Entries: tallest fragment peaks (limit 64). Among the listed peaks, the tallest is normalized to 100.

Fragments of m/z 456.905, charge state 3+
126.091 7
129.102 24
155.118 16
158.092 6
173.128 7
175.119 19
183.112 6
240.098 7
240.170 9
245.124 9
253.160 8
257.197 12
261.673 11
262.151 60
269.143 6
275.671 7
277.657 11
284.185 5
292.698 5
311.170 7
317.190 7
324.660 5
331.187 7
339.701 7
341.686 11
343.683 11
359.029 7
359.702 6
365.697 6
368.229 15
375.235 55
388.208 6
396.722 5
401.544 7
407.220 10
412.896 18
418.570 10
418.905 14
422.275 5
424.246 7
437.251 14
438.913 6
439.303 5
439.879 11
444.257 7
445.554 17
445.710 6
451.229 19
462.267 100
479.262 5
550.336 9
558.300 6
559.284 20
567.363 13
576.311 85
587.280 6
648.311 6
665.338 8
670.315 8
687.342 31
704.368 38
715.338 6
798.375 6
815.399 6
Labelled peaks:
- y1+ +R, 175.119
- y2+ +S, 262.151
- y3+ +L, 375.235
- y4+ +S, 462.267
- y5+ +N, 576.311
- y6+ +Q, 704.368
- b2+ +KK, 257.197
- b2++, 129.102
- b4++ +S(ph)L, 269.143
- b5+ +Q, 665.338
- y1-NH3+, 158.092
- y2-NH3+, 245.124
- y4-H2O+, 444.257
- y5-H2O+, 558.300
- y5-NH3+, 559.284
- y6-NH3+, 687.342
- y6-H2O++, 343.683
- y7-NH3+, 815.399
- b2-NH3+, 240.170
- b4-H3PO4+, 439.303
- b5-H3PO4+, 567.363
- b5-NH3+, 648.311
- b5-H3PO4++, 284.185
- b5-NH3++, 324.660
- b7-NH3++, 445.710
- precursor-H3PO4+++, 424.246
- precursor-NH3+++, 451.229
Likeliest peptide: KKS(ph)LQQNSLSR, 0.99
Chemical formula: C53H98N19O21P
Calculated monoisotopic mass: 1367.6922 Da
Explained intensity: 65%
Cleavages seen: 8 of 10
Neutral mass: 1367.693 Da
Residues whose order the peaks leave open: S3-L4

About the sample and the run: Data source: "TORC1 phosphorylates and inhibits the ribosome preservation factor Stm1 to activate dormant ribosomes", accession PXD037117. The study covers Saccharomyces cerevisiae and Homo sapiens. Experimental condition: extract: phosphopeptides (Fe(III)-IMAC enrichment). The measurements were made on Orbitrap Fusion Lumos.